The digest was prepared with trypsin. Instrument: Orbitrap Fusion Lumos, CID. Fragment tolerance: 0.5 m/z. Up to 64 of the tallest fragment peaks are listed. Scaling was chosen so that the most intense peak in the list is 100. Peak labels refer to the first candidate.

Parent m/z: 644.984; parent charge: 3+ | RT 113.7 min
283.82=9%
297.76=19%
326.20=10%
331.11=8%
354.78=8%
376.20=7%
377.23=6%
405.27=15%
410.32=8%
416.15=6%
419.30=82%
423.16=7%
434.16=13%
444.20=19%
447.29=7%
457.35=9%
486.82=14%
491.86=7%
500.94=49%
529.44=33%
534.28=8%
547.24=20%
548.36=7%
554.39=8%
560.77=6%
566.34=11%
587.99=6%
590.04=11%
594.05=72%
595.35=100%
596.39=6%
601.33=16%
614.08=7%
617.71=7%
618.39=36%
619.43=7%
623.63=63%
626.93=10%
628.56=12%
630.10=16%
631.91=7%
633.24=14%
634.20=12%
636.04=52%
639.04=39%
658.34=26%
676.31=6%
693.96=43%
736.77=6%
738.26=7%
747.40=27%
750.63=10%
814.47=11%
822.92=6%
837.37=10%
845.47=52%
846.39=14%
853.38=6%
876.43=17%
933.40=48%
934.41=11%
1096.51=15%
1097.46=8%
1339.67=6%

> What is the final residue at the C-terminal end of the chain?
Methionine [M].

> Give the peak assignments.
mz,ion
434.16,y3
547.24,y4
618.39,y5
747.40,y6
876.43,y7
933.40,y8
1096.51,y9
1339.67,y12
457.35,b3
297.76,b4(2+)
326.20,b5(2+)
354.78,b6(2+)
837.37,b7
419.30,b7(2+)
500.94,b8(2+)
529.44,b9(2+)
594.05,b10(2+)
658.34,b11(2+)
693.96,b12(2+)
750.63,b13(2+)
814.47,b14(2+)
595.35,b15(3+)
416.15,y3-18
601.33,y5-17
491.86,b8-18(2+)
566.34,a4
639.04,p-18(3+)
548.36,y4 iso1
619.43,y5 iso1
934.41,y8 iso1
1097.46,y9 iso1

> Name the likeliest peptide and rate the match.
(tmt)-IGGHGGEYGEEALQRM
Match probability: 99%

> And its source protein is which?
Hemoglobin subunit alpha-1/2 (Hba1, P01946), residues 18 to 33; number of other genes with the same peptide: 4.

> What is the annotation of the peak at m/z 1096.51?
The ion y9 gives the peak at m/z 1096.51; it corresponds to the last 9 residues (YGEEALQRM), charge 1+.